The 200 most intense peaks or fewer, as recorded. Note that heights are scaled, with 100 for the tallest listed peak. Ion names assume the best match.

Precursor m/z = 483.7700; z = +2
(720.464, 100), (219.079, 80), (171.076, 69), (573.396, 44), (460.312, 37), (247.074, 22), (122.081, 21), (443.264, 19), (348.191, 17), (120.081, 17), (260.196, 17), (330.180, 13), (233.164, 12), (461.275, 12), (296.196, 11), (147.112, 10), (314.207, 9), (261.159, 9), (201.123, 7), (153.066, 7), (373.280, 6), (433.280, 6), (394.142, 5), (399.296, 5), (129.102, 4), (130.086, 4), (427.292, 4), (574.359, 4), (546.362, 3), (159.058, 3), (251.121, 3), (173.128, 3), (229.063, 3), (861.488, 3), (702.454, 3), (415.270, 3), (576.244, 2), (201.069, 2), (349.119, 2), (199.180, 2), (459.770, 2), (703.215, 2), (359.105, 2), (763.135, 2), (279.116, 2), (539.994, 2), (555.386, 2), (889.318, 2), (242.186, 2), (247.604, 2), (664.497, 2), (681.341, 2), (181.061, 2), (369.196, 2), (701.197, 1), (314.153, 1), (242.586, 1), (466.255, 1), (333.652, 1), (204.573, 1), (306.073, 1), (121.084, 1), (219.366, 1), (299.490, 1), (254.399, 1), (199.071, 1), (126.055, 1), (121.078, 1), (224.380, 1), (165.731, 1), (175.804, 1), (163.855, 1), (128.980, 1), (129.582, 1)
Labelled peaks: 120.081 is Imm-F | 121.084 is Imm-F M+1 | 129.102 is y1-H2O | 130.086 is y1-NH3 | 147.112 is y1 | 173.128 is internal LS-CO | 201.123 is internal LS | 219.079 is a2 | 229.063 is b2-H2O | 233.164 is internal FL-CO | 242.186 is y2-H2O | 247.074 is b2 | 251.121 is internal MF-CO | 260.196 is y2 | 261.159 is internal FL | 279.116 is internal MF | 296.196 is internal LSL-H2O | 314.207 is internal LSL | 330.180 is internal FLS-H2O | 348.191 is internal FLS | 373.280 is y3 | 394.142 is b3 | 427.292 is internal LSLI | 460.312 is y4 | 461.275 is internal FLSL | 555.386 is y5-H2O | 573.396 is y5 | 576.244 is b5-H2O | 702.454 is y6-H2O | 720.464 is y6
Plausible peptides:
* DMFLSLIK (prob. 99%)
PTMs: none
Theoretical neutral mass: 965.5256 Da
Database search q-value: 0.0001
Observed mass: 965.525 Da
Residues the ladder does not order: D1-M2

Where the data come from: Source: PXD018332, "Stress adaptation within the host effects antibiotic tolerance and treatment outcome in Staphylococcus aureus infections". The material is from Staphylococcus aureus. The study asks how host-mediated stress (acidic pH, neutrophils, murine abscesses) and antibiotic treatment promote antibiotic-tolerant persisters in Staphylococcus aureus. Proteomics of insoluble protein fractions was used to link protein aggregation with dormancy and regrowth. Recorded for this sample: extract: insoluble protein fraction, trypsin digest. The digesting enzyme was trypsin. Source instrument: Q Exactive.